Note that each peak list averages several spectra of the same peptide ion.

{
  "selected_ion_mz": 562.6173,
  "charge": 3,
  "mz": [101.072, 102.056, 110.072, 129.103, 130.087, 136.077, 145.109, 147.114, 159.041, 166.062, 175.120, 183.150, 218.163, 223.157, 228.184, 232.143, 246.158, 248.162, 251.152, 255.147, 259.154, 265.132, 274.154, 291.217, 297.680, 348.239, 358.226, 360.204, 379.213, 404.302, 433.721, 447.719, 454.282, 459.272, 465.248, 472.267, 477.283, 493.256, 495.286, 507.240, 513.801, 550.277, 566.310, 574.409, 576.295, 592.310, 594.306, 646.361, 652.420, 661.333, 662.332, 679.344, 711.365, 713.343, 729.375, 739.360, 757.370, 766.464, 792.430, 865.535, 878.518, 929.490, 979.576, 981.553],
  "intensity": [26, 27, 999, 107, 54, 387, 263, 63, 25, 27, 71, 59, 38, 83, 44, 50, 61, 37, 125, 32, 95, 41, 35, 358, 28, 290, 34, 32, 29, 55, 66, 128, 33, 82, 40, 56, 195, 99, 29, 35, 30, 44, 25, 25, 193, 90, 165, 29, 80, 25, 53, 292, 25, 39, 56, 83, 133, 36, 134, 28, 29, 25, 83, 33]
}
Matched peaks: 291.217 = y1 +K[+144.1021]; 348.239 = y2 +G; 477.283 = y3 +E; 592.310 = y4 +D; 679.344 = y5 +S; 792.430 = y6 +L; 929.490 = y7 +H; 465.248 = y7(2+); 232.143 = b1 +[+144.1021]-S; 379.213 = b2 +F; 493.256 = b3 +N; 594.306 = b4 +T; 757.370 = b5 +Y; 447.719 = b6(2+) +H; 459.272 = y3-18; 661.333 = y5-18; 576.295 = b4-18; 739.360 = b5-18; 566.310 = a4; 729.375 = a5; 223.157 = internal HL-28; 251.152 = internal HL; 102.056 = immonium E; 110.072 = immonium H; 136.077 = immonium Y; 145.109 = intact tag
Putative IDs:
#1 [+144.1021]-SFNTYHLSDEGK[+144.1021]: 99%
Intensity explained: 72%
Cleavages seen: 11 of 11
Residues whose order the peaks leave open: none

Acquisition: The sample was taken from Plasmodium falciparum. Precursor fragmentation: HCD.